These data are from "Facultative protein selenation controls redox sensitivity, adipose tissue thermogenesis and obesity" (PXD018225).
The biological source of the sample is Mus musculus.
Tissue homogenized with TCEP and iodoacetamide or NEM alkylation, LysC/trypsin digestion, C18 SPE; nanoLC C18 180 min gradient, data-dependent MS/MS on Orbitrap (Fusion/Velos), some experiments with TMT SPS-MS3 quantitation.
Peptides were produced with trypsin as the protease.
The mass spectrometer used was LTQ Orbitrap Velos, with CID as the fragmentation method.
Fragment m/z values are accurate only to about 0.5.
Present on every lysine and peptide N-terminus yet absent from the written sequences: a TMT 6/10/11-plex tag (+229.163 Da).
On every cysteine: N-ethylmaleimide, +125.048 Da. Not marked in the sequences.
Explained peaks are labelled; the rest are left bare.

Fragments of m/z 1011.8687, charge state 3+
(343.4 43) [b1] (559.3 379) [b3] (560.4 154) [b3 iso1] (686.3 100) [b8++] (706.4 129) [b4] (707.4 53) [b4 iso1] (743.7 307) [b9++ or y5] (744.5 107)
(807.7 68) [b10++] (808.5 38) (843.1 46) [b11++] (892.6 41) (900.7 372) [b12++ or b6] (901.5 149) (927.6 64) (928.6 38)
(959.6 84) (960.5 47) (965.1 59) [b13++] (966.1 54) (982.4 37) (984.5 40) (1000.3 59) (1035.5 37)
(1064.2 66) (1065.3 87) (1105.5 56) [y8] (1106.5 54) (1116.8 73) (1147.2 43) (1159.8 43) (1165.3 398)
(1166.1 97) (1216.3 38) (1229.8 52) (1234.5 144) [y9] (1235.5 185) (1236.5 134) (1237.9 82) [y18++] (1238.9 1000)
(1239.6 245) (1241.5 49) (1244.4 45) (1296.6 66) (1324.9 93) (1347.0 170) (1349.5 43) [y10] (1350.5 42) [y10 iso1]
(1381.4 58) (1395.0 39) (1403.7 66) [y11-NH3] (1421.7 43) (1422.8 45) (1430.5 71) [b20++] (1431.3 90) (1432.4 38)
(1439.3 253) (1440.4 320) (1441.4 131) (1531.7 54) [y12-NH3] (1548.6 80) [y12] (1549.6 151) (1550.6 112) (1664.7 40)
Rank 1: LTDFPPIKDQADEAQYCQLVR
Conf.: high
Modifications: only the fixed ones; Formula: C130[13C]8H215N31[15N]2O41S; Calculated monoisotopic mass: 3032.5683 Da; Error: +5.3 ppm; Matched intensity: 32%; Order not fixed by the main ion series: T2-D3, P5-K8, A14-V20